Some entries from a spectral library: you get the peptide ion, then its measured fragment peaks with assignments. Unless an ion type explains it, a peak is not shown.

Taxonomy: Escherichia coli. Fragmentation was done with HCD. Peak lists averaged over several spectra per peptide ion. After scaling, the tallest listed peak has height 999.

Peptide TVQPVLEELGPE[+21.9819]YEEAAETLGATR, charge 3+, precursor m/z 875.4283
101.071 | 572 "immonium Q" / 102.055 | 84 "immonium E" / 136.076 | 239 "immonium Y" /
155.082 | 67 "GP internal" / 169.134 | 198 "PV-CO internal" / 171.113 | 162 "LG internal" /
173.129 | 999 "a2+" / 175.119 | 425 "y1+" / 187.145 | 236 "TL-CO internal" /
197.129 | 205 "PV internal" / 201.124 | 398 "b2+" / 215.139 | 116 "TL internal" /
228.135 | 117 "VQ internal" / 310.215 | 75 "PVL internal" / 329.183 | 122 "b3+" /
404.228 | 103 "y4+" / 517.310 | 74 "y5+" / 618.361 | 189 "y6+" /
747.403 | 116 "y7+" / 808.364 | 97 "y15++" / 818.443 | 165 "y8+" /
864.909 | 115 "y16++" / 889.471 | 208 "y9+" / 929.425 | 165 "y17++" /
993.958 | 131 "y18++" / 1018.520 | 122 "y10+" / 1050.487 | 250 "y19++" /
1100.036 | 148 "y20++" / 1139.550 | 134 "y21-H2O++" / 1148.556 | 985 "y21++" /
1204.078 | 169 "y22-NH3++" / 1212.599 | 128 "y22++" / 1213.086 | 165 "y22++ 13C" /
1310.632 | 92 "y12+"
Confidence: 99%

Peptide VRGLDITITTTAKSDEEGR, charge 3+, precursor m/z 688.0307
175.121 | 449 "y1+" / 232.142 | 329 "y2+" / 410.697 | 208 "y7++" /
490.232 | 318 "y4+" / 541.316 | 318 "b5+" / 605.256 | 188 "y5+" /
654.400 | 213 "b6+" / 682.028 | 199 "prec-H2O+++" / 692.289 | 903 "y6+" /
737.431 | 999 "b7-H2O+" / 755.449 | 583 "b7+" / 820.385 | 549 "y7+" /
868.532 | 370 "b8+" / 875.449 | 369 "y16++" / 891.422 | 455 "y8+" /
992.471 | 378 "y9+" / 1093.518 | 313 "y10+" / 1194.568 | 273 "y11+"
Confidence: 99%